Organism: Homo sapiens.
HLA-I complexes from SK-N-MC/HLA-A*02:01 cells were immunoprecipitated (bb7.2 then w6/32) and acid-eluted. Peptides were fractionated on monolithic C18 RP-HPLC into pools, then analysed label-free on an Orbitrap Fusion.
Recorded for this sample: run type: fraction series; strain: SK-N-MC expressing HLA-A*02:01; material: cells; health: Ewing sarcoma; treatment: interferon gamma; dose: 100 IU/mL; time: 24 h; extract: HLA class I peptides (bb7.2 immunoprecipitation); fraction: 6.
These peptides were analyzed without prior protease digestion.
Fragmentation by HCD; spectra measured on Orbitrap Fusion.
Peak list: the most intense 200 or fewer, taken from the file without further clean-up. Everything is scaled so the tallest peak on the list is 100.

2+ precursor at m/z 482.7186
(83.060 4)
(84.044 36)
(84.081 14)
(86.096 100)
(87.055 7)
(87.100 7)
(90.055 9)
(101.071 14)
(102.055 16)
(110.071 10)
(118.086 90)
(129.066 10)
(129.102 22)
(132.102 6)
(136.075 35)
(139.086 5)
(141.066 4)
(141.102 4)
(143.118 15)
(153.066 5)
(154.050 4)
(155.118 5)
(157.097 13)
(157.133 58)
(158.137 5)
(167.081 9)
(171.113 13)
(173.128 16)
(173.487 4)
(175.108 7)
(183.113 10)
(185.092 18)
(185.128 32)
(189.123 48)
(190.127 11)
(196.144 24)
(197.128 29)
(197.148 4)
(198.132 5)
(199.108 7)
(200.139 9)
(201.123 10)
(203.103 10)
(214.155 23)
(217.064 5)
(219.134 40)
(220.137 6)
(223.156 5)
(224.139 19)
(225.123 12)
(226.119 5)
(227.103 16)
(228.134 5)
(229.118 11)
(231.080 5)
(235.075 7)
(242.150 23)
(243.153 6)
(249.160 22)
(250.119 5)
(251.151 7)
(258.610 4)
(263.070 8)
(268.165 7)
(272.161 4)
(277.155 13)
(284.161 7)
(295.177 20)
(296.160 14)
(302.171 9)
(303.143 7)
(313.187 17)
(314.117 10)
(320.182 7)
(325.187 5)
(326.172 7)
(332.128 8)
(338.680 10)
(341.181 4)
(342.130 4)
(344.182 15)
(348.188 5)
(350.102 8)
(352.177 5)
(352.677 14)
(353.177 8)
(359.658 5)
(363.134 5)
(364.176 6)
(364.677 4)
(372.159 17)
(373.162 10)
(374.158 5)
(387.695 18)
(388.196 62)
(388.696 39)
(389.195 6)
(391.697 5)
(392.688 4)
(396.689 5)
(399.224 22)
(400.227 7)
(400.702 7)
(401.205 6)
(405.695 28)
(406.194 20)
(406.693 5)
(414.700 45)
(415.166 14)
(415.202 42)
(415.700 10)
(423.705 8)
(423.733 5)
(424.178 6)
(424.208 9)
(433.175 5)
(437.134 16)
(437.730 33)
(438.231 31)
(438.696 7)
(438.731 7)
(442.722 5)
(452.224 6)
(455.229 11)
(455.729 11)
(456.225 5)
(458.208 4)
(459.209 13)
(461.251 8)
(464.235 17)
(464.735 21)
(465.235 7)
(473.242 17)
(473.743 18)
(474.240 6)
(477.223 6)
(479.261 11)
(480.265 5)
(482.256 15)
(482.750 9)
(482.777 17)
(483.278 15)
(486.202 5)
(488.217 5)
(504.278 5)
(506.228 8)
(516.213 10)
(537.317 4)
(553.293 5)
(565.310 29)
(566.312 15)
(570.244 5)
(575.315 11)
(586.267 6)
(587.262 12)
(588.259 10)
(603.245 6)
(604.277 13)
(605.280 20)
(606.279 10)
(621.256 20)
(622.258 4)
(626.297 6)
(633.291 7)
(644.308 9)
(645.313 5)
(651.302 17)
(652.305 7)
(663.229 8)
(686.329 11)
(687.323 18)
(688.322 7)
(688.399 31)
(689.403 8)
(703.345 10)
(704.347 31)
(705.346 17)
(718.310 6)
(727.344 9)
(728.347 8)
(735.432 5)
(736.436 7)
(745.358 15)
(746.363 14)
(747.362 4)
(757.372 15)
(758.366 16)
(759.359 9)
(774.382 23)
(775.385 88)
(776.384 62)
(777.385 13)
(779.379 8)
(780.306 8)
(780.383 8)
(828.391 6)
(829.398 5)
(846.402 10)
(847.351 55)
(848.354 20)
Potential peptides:
* ALSSM(+15.99)DPEV | 98%
Elemental formula: C39H65N9O17S
Precursor error: +0.8 ppm
Intensity explained: 20%
Cleavages seen: 6 of 8
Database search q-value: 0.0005
Taxon: Homo sapiens
Measured neutral mass: 963.423 Da
Order not shown by the fragments: A1-L2, S4-M5
Peak annotations: 84.044 is imm(E-H2O); 86.096 is imm(L/I); 87.100 is imm(L/I) M+1; 102.055 is imm(E); 118.086 is y1+; 157.133 is a2+; 158.137 is a2+ M+1; 185.128 is b2+; 229.118 is y2-H2O+; 272.161 is b3+; 326.172 is y3-H2O+; 341.181 is b4-H2O+; 342.130 is internal-DPE; 344.182 is y3+; 350.102 is internal-SM(+15.99)D; 437.134 is internal-SSM(+15.99)D; 459.209 is y4+; 488.217 is b5-H2O+; 506.228 is b5+; 603.245 is b6-H2O+; 621.256 is b6+; 622.258 is b6+ M+1; 718.310 is b7+; 780.306 is y7+; 829.398 is y8-CH4SO+; 847.351 is b8+; 848.354 is b8+ M+1
Probable co-eluting peptide: QLAPSM(+15.99)TTV (2+, m/z 482.25): 219.134 is y2+; 242.150 is b2+; 313.187 is b3+; 320.182 is y3+; 644.308 is b6+; 651.302 is y6+; 745.358 is b7+; 846.402 is b8+